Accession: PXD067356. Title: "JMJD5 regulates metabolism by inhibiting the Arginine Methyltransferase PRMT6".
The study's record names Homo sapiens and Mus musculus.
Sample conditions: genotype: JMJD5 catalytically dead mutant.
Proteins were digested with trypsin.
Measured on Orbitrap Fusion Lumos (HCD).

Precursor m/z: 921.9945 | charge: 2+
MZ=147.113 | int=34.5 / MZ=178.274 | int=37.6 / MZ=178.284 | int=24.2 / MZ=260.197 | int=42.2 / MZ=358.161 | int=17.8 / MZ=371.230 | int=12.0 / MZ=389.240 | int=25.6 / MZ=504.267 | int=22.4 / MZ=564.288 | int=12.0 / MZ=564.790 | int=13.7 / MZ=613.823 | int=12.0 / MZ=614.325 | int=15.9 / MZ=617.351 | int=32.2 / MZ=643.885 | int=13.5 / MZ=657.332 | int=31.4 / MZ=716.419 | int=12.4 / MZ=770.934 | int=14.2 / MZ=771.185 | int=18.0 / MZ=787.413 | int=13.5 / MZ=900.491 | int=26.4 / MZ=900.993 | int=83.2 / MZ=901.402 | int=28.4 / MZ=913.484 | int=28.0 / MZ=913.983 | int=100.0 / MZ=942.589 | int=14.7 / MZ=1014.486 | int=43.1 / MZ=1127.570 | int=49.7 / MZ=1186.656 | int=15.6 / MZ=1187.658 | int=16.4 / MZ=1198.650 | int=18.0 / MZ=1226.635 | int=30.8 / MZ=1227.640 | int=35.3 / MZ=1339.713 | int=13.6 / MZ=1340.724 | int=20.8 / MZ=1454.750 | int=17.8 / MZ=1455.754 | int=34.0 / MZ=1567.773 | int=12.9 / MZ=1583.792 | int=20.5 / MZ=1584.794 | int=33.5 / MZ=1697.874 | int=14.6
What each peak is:
y1 +K	147.113
y2 +L	260.197
y3 +E	389.240
y4 +D	504.267
y5 +L	617.351
y6 +V	716.419
y8 +LL	942.589
y10 +ED	1186.656
b5	657.332
b7 +ED	901.402
b8 +L	1014.486
b9 +L	1127.570
b9 2+	564.288
b10 +V	1226.635
b10 2+	613.823
b11 +L	1339.713
b12 +D	1454.750
b13 +E	1583.792
y3-H2O	371.230
a10	1198.650
precursor-NH3 2+	913.484
internal LDE	358.161
b9 2+ isotope	564.790
b10 2+ isotope	614.325
y10 isotope	1187.658
b10 isotope	1227.640
b11 isotope	1340.724
b13 isotope	1584.794
Proposed peptide: (+43.01)-TRQLDEDLLVLDELK
Assignment confidence: 0.55
Next best: anything else [0.45]
Precursor neutral mass: 1841.974 Da